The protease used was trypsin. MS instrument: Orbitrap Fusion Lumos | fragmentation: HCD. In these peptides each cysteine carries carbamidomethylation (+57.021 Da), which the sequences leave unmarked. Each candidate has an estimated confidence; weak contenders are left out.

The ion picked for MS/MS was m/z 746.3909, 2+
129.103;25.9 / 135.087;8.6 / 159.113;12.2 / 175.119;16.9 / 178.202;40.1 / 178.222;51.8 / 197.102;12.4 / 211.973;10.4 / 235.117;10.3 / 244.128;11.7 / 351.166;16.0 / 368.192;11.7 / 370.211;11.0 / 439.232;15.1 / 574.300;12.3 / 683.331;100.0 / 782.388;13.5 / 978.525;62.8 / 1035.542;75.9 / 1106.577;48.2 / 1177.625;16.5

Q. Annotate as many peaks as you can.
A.
  175.119 y1+ +R
  683.331 y6+
  782.388 y7+ +V
  978.525 y9+ +PV
  1035.542 y10+ +G
  1106.577 y11+ +A
  1177.625 y12+ +A
  244.128 b3+ +SVG
  368.192 b5-H2O+
  439.232 b6-H2O+
  159.113 a2+

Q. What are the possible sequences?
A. SVGAAAGPVVPPCPGR [99%]

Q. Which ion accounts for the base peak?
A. m/z 683.331 is y6+: the last 6 residues (PPCPGR), charge 1+.